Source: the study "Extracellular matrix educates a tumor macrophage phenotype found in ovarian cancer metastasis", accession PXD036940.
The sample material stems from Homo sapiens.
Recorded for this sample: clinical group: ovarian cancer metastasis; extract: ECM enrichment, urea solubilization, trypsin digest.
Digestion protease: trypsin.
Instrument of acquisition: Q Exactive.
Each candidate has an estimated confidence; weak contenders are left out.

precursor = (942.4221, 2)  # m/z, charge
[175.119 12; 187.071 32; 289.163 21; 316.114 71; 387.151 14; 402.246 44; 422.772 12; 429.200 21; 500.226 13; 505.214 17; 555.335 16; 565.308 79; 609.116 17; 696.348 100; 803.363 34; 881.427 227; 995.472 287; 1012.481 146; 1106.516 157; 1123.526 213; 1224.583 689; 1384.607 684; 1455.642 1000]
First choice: GEEIAC[+57.0215]TQNGQMYLNR
Match confidence: almost certain, 99%
Next best: none
Bonds covered: 13 of 15
Protein's organism: Homo sapiens
Precursor neutral mass: 1882.830 Da
Cleavage: one end was not made by the enzyme
Order not fixed by the main ion series: G1-E2, G10-Q11
Ion assignments:
[175.119 12 [y1+]; 187.071 32 [b2+]; 289.163 21 [y2+]; 316.114 71 [b3+]; 387.151 14 [unassigned]; 402.246 44 [y3+]; 422.772 12 [unassigned]; 429.200 21 [b4+]; 500.226 13 [unassigned]; 505.214 17 [unassigned]; 555.335 16 [unassigned]; 565.308 79 [y4+]; 609.116 17 [unassigned]; 696.348 100 [y5+]; 803.363 34 [unassigned]; 881.427 227 [y7+]; 995.472 287 [y8+]; 1012.481 146 [unassigned]; 1106.516 157 [unassigned]; 1123.526 213 [y9+]; 1224.583 689 [y10+]; 1384.607 684 [y11+]; 1455.642 1000 [y12+]]